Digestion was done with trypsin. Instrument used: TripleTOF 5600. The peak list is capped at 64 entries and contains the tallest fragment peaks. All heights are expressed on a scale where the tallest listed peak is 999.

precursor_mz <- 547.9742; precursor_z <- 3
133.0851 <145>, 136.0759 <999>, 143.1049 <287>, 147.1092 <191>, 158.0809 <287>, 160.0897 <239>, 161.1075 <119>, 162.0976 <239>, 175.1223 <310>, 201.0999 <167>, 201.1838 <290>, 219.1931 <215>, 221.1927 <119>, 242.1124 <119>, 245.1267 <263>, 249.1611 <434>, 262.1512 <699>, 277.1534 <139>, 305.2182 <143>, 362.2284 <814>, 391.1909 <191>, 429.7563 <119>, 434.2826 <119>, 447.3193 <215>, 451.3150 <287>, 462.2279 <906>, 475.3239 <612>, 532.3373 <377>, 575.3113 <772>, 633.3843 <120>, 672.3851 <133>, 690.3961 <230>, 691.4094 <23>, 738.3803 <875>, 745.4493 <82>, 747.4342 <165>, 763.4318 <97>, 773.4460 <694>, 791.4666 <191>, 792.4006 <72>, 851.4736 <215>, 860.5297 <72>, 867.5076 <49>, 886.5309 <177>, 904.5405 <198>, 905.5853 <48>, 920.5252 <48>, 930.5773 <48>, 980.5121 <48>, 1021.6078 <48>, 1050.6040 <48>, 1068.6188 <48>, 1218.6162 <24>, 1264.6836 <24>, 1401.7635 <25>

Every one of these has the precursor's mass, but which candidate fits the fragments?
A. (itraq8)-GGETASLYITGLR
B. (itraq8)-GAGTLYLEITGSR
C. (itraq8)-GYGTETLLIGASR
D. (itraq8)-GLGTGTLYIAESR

Answer: D

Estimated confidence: very strong
Annotated peaks:
| m/z | ion |
|---|---|
| 136.0759 | imm. Y |
| 462.2279 | y4 |
| 738.3803 | y6 |
| 362.2284 | b1 |
| 575.3113 | y5 |
| 262.1512 | y2 |
| 773.4460 | b6-H2O |
| 475.3239 | b2 |
| 249.1611 | int LY-CO |
| 532.3373 | b3 |
| 175.1223 | y1 |
| 245.1267 | y2-NH3 |
| 690.3961 | b5 |
| 851.4736 | y7 |
| 447.3193 | a2 |
| 904.5405 | b7 |
| 391.1909 | y3 |
| 791.4666 | b6 |
| 886.5309 | b7-H2O |
| 277.1534 | int LY |
| 672.3851 | b5-H2O |
| 633.3843 | b4 |